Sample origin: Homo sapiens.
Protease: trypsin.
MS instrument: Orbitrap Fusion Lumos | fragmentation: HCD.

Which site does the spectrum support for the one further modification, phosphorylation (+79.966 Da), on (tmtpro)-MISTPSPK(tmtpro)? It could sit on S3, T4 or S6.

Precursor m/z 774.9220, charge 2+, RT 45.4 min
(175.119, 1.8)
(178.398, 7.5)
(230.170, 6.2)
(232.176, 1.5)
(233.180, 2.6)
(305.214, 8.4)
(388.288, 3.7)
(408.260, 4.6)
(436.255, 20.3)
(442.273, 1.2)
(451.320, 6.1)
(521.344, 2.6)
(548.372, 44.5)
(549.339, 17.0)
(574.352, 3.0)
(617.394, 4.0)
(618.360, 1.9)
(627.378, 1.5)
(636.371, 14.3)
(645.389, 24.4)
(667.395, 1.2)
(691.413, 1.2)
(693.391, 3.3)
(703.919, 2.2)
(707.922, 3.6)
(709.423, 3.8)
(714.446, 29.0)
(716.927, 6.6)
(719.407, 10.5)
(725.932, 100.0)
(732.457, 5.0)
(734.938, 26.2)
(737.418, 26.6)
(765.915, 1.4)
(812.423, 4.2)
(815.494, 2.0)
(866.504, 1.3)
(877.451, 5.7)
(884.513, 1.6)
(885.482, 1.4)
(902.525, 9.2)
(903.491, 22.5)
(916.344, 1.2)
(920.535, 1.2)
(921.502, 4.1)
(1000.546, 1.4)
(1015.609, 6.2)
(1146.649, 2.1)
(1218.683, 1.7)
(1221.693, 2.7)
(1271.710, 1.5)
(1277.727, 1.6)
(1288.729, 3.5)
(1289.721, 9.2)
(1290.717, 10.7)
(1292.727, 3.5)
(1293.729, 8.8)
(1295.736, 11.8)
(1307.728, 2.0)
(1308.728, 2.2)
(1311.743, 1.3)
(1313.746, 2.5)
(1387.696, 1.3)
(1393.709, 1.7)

b4 at 737.418 and y4 at 812.423 can be explained by S6 but not by T4. On the basis of b3 at 636.371, b4 at 737.418 and y4 at 812.423, the site that fits is S6, not S3. S6 bears the modification, and the peptide is (tmtpro)-MISTPS(ph)PK(tmtpro).

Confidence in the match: firm, 99%
Fragment matches:
- whole tag, 305.214
- a1, 408.260
- b1, 436.255
- y1, 451.320
- a2, 521.344
- y2, 548.372
- b2, 549.339
- y3-H3PO4, 617.394
- b3-H2O, 618.360
- b3, 636.371
- a4, 709.423
- y4-H3PO4, 714.446
- b4-H2O, 719.407
- prec-H3PO4++, 725.932
- b4, 737.418
- prec-H2O++, 765.915
- y4, 812.423
- y5-H3PO4, 815.494
- y6-H3PO4, 902.525
- b6-H3PO4, 903.491
- b7-H3PO4, 1000.546
- y7-H3PO4, 1015.609